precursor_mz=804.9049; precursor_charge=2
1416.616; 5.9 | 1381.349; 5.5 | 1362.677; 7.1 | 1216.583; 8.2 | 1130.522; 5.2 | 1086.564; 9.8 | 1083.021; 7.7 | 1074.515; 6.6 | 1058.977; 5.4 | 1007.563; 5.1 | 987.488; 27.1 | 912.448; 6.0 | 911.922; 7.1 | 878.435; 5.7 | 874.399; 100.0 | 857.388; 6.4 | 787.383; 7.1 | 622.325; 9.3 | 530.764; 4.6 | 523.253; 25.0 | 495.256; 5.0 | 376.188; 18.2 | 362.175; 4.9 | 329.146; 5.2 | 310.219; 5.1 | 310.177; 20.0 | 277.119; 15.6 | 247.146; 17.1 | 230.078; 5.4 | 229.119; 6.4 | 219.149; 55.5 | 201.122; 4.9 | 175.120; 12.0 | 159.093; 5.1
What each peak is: 175.120 -> y1 +R | 874.399 -> y8 | 987.488 -> y9 +I | 1086.564 -> y10 +V | 1362.677 -> y12 +FE | 247.146 -> b2 +FV | 523.253 -> b4 +FE | 622.325 -> b5 +V | 857.388 -> y8-NH3 | 219.149 -> a2 | 201.122 -> EV-CO internal | 229.119 -> EV internal | 277.119 -> FE internal | 376.188 -> VFE internal
Rank 1: FVFEVIPASSDQNR
Chance of being right: 0.90
Molecular formula: C72H109N19O23; Calculated monoisotopic mass: 1607.7944 Da; Backbone bonds with an ion: 5 of 13; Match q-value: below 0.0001; Organism: Mus musculus; Residues the ladder does not order: F1-V2, F3-E4, P7-N13

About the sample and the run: The sample originates from Mus musculus. Digestion enzyme: trypsin. The instrument in this experiment was Orbitrap Exploris 480; ions were fragmented by HCD.